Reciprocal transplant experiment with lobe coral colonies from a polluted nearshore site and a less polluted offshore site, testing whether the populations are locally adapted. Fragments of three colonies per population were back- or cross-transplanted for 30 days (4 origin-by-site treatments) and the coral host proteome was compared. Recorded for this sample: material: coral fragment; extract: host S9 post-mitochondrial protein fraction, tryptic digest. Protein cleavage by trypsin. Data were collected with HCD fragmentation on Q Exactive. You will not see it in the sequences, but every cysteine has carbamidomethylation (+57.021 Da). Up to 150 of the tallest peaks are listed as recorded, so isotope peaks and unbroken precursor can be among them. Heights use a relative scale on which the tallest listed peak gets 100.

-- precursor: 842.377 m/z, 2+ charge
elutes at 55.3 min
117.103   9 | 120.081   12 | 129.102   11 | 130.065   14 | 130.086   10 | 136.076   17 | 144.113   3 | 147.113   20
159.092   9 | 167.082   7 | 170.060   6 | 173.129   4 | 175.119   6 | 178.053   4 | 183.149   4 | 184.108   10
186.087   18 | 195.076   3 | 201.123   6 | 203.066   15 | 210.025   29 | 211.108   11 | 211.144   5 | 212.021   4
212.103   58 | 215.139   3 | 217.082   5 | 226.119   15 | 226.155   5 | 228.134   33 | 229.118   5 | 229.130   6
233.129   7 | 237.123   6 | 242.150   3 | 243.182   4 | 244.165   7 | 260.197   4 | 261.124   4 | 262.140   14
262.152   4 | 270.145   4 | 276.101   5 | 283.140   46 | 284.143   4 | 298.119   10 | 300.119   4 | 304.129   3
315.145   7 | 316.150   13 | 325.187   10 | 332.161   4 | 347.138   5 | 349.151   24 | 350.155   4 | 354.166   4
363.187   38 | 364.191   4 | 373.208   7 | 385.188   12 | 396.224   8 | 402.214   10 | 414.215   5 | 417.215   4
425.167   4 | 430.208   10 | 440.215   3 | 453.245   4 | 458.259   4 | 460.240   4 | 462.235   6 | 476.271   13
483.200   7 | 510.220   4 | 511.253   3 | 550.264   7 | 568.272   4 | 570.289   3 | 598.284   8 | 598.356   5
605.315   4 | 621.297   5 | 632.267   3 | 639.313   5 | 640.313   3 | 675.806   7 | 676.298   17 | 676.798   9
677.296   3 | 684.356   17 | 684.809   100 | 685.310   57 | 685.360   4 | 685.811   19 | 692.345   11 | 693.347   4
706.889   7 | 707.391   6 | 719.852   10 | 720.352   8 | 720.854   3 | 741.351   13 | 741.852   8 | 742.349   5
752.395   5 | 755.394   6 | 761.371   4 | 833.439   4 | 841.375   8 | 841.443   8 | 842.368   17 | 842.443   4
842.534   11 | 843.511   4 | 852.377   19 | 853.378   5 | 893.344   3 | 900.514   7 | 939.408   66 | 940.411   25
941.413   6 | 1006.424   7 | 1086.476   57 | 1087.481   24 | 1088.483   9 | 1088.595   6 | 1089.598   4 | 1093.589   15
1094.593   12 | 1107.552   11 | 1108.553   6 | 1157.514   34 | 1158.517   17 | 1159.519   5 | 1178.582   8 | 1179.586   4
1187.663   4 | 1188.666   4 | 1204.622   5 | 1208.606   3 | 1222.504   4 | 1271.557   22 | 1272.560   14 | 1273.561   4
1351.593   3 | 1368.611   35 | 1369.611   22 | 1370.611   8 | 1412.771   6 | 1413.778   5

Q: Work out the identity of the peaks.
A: 120.08 -> imm(F), 129.10 -> y(1)-H2O, 130.09 -> y(1)-NH3, 147.11 -> y(1), 183.15 -> int(LP-CO), 184.11 -> int(PN-CO), 186.09 -> int(NA), 201.12 -> int(DL-CO), 203.07 -> b(2), 211.14 -> int(LP), 212.10 -> int(PN), 215.14 -> int(IT), 217.08 -> int(SE), 229.12 -> int(DL), 262.14 -> y(2), 283.14 -> int(PNA), 284.14 -> int(PNA) isotope, 316.15 -> b(3), 325.19 -> int(LPN), 363.19 -> y(3), 364.19 -> y(3) isotope, 396.22 -> int(LPNA), 430.21 -> int(PNAF), 440.22 -> int(DLPN), 458.26 -> y(4)-H2O, 476.27 -> y(4), 510.22 -> b(5)-NH3, 570.29 -> a(6), 598.28 -> b(6), 605.32 -> y(5), 675.81 -> y(12)-H2O 2+, 676.30 -> y(12)-NH3 2+, 676.80 -> y(12)-NH3 2+ isotope, 677.30 -> y(12)-NH3 2+ 2nd isotope, 684.81 -> y(12) 2+, 685.31 -> y(12) 2+ isotope, 685.81 -> y(12) 2+ 2nd isotope, 692.35 -> y(6), 693.35 -> y(6) isotope, 741.35 -> y(13) 2+, 741.85 -> y(13) 2+ isotope, 742.35 -> y(13) 2+ 2nd isotope, 852.38 -> y(7), 853.38 -> y(7) isotope, 939.41 -> y(8), 940.41 -> y(8) isotope, 941.41 -> y(8) 2nd isotope, 1086.48 -> y(9), 1087.48 -> y(9) isotope, 1088.48 -> y(9) 2nd isotope, 1157.51 -> y(10), 1158.52 -> y(10) isotope, 1159.52 -> y(10) 2nd isotope, 1271.56 -> y(11), 1272.56 -> y(11) isotope, 1273.56 -> y(11) 2nd isotope, 1351.59 -> y(12)-NH3, 1368.61 -> y(12), 1369.61 -> y(12) isotope, 1370.61 -> y(12) 2nd isotope

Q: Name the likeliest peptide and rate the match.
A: SDLPNAFSCSEITDK
Certainty: 90%

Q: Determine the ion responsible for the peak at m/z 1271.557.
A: The identity of the m/z 1271.557 peak is y(11): the last 11 residues (NAFSCSEITDK), charge 1+.

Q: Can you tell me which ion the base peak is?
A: Peak at m/z 684.809, assigned y(12) 2+: the last 12 residues (PNAFSCSEITDK), charge 2+.

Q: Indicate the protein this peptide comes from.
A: ADP-ribosylation factor (PLOB_00032031, A0ABN8NXD6), residues 128 to 142.

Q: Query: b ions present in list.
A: b2, b3 and b6.